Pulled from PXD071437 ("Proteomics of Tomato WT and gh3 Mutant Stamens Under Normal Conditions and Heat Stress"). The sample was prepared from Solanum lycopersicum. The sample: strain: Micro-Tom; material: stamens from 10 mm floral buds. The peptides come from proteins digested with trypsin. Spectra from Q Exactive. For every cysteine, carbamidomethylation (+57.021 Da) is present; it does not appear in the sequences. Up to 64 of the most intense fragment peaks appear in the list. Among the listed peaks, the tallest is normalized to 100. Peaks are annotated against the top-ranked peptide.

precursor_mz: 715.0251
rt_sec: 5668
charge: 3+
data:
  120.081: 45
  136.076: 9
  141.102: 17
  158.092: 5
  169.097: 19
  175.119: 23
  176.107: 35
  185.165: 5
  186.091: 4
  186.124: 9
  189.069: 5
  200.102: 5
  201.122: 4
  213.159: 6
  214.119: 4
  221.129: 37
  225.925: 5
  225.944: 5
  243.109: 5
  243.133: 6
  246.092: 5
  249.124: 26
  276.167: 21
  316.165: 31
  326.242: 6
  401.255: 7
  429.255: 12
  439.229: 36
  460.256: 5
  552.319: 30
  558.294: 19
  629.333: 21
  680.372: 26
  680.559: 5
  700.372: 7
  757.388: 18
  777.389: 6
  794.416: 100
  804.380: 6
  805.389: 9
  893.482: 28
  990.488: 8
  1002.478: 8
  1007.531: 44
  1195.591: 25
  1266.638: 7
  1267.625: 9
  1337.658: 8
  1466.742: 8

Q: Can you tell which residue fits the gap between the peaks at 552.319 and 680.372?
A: The two peaks differ by 128.053; this matches glutamine (Q), residue mass 128.059.

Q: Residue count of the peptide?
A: Residue count: 19.

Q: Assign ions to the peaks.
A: 175.12 -> y(1) +R, 276.17 -> y(2) +T, 439.23 -> y(3) +Y, 552.32 -> y(4) +L, 680.37 -> y(5) +Q, 794.42 -> y(6) +N, 893.48 -> y(7) +V, 1007.53 -> y(8) +N, 1195.59 -> y(10) +GM, 1266.64 -> y(11) +A, 1337.66 -> y(12) +A, 249.12 -> b(2) +FT, 158.09 -> y(1)-NH3, 777.39 -> y(6)-NH3, 221.13 -> a(2), 141.10 -> internal PA-CO, 169.10 -> internal PA, 186.12 -> internal NV-CO, 189.07 -> internal GM, 200.10 -> internal AAG, 214.12 -> internal NV, 243.11 -> internal NQ, 243.13 -> internal LE, 246.09 -> internal MN, 316.17 -> internal PAF, 558.29 -> internal PAFLE, 629.33 -> internal PAFLEA, 120.08 -> F immonium, 136.08 -> Y immonium

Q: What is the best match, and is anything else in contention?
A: FTPAFLEAAGMNVNQLYTR
ID confidence: secure, 99%

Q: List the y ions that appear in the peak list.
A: y1, y2, y3, y4, y5, y6, y7, y8, y10, y11 and y12.